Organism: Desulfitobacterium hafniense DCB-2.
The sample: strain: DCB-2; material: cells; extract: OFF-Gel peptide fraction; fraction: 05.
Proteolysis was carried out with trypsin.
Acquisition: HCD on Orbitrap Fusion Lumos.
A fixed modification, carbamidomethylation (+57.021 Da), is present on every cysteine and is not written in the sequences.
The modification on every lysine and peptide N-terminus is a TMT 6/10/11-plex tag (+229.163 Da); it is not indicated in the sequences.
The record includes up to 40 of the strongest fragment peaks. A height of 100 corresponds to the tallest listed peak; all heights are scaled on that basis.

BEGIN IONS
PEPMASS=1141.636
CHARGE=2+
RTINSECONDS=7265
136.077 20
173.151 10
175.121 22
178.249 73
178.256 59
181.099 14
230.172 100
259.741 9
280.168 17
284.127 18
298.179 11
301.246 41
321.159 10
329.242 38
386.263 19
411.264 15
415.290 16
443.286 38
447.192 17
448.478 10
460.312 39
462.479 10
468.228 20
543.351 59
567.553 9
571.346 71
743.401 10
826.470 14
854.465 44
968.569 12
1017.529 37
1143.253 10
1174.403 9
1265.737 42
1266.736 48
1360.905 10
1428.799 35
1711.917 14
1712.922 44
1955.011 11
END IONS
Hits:
  VGGQPGEYPTVLIGSIFYR (confidence 90%)
Formula: C104[13C]4H165N24[15N]O29 | Calculated mass: 2281.2310 Da | Explained intensity: 70% | Observed mass: 2281.257 Da
Fragment assignments:
230.172	cleaved tag
571.346	b4
543.351	a4
1266.736	y11 iso1
854.465	b7
1265.737	y11
301.246	a1
329.242	b1
443.286	b3
1017.529	b8
1428.799	y12
175.121	y1
468.228	y3-NH3
136.077	Imm-Y
386.263	b2
284.127	internal PGE
447.192	internal PGEY
280.168	internal PTV-H2O
415.290	a3
411.264	internal PTVL
1711.917	y15
826.470	a7
968.569	y8
298.179	internal PTV
321.159	y2-NH3